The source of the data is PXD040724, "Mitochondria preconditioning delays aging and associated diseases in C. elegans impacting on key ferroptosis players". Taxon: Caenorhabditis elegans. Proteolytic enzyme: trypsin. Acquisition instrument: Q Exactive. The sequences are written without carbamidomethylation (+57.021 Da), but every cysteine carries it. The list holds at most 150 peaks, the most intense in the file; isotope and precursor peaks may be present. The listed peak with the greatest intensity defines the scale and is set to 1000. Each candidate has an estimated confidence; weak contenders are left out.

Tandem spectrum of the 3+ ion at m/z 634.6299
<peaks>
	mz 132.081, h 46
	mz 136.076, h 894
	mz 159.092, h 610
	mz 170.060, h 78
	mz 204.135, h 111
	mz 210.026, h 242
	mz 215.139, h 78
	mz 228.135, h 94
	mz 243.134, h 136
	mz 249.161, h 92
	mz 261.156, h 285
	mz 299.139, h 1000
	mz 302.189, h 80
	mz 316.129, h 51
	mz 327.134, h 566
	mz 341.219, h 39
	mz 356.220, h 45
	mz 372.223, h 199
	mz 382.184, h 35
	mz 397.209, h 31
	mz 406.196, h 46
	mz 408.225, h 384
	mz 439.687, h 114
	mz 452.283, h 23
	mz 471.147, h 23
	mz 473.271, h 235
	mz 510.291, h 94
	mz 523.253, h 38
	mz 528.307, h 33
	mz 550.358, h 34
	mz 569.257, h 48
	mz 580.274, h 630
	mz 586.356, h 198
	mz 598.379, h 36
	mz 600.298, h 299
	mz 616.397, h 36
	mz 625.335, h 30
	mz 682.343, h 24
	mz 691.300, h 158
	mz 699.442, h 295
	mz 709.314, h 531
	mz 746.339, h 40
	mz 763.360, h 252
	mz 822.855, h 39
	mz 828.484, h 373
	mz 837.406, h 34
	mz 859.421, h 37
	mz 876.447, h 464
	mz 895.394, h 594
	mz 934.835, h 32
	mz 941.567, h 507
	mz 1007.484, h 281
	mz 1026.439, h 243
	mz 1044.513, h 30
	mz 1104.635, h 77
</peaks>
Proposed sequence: KEVNEYLMWEGDFGGK
Posterior probability: 99%
Elemental formula: C86H124N20O27S
Theoretical neutral mass: 1900.8665 Da
Mass error: +0.7 ppm
Share of listed intensity explained: 55%
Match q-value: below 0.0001
Species: Caenorhabditis elegans
Order not shown by the fragments: K1-E5, G15-K16
Matched peaks: 204.135: y2 +GK, 261.156: y3 +G, 408.225: y4 +F, 523.253: y5 +D, 580.274: y6 +G, 709.314: y7 +E, 895.394: y8 +W, 1026.439: y9 +M, 600.298: b5, 763.360: b6 +Y, 382.184: b6²⁺, 876.447: b7 +L, 1007.484: b8 +M, 691.300: y7-H2O, 439.687: y8-NH3²⁺, 746.339: b6-NH3, 859.421: b7-NH3, 316.129: int. WE, 406.196: int. EYL, 136.076: imm(Y), 159.092: imm(W)
Further peaks fit a co-eluting peptide: YYIELITAPGK, charge 2, m/z 634.35; its peaks: 327.134: b2, 372.223: y4, 473.271: y5, 569.257: b4, 586.356: y6, 682.343: b5, 699.442: y7, 828.484: y8, 941.567: y9, 1104.635: y10